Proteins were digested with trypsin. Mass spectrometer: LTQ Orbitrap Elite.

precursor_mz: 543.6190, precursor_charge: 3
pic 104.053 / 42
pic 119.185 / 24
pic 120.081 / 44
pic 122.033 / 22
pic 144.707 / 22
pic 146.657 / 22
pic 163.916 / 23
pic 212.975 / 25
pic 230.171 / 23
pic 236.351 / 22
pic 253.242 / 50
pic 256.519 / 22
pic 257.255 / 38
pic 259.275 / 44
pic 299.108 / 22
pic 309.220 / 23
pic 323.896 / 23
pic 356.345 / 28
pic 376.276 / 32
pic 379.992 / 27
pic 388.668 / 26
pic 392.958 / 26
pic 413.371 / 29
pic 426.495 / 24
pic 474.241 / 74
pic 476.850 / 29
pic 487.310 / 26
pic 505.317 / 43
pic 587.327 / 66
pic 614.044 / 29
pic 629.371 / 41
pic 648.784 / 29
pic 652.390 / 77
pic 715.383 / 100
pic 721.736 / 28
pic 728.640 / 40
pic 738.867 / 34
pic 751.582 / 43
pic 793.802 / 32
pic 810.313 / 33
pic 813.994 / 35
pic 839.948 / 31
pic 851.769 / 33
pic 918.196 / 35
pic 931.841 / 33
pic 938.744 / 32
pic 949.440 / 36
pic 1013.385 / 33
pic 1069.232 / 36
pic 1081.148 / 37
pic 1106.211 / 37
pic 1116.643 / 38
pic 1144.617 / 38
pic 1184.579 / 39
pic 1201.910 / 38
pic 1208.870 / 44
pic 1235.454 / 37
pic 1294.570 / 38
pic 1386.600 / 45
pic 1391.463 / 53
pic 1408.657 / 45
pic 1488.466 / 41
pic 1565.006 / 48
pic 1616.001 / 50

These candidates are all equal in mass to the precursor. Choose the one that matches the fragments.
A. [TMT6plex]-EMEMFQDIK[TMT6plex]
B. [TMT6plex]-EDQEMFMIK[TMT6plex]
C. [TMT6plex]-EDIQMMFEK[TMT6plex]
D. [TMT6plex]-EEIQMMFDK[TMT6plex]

Candidate C: [TMT6plex]-EDIQMMFEK[TMT6plex]. The b and y ion matches total 1 for A, 2 for B, 6 for C and 1 for D.

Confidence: high, 99%
Fragment matches: 715.38: b4 | 652.39: y3 | 474.24: b2 | 587.33: b3 | 120.08: imm(F) | 505.32: y2 | 104.05: imm(M) | 376.28: y1 | 487.31: y2-18 | 230.17: tag ion